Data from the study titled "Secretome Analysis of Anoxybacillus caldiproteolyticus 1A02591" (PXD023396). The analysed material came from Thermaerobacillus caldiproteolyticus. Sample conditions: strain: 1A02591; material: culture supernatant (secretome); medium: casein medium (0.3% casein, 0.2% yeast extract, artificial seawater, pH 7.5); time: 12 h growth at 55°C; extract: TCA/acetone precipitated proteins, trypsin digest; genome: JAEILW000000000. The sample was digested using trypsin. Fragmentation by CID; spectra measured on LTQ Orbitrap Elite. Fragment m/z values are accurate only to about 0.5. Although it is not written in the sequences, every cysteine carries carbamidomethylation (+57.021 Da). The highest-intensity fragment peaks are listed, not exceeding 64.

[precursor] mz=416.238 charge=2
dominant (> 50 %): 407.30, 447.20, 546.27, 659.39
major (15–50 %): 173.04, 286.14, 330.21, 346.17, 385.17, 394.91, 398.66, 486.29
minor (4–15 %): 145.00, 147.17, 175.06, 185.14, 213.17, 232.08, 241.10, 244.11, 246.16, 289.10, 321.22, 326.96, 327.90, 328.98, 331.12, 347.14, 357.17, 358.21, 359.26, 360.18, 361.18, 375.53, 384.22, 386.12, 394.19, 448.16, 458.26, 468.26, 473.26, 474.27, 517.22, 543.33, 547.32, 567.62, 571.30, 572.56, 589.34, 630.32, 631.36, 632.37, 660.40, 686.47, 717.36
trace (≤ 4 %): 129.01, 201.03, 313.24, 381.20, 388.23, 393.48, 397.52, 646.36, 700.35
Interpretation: TAIVTGGGR
Posterior probability: 0.99
Molecular formula: C34H62N12O12
Calculated mass: 830.4610 Da
Bond coverage: 7 of 8
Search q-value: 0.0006
From protein: Gluconate 5-dehydrogenase (HNR31_000970, A0A7V9Z5B8)
Position in protein: 14-22
Species: Thermaerobacillus caldiproteolyticus
Precursor neutral mass: 830.461 Da
Order not fixed by the main ion series: T1-A2
Fragment matches:
- 145.00: a2+
- 173.04: b2+
- 175.06: y1+
- 232.08: y2+
- 286.14: b3+
- 289.10: y3+
- 330.21: y7++
- 346.17: y4+
- 385.17: b4+
- 386.12: b4+ isotope
- 407.30: p-H2O++
- 447.20: y5+
- 448.16: y5+ isotope
- 458.26: a5+
- 468.26: b5-H2O+
- 486.29: b5+
- 543.33: b6+
- 546.27: y6+
- 547.32: y6+ isotope
- 659.39: y7+
- 660.40: y7+ isotope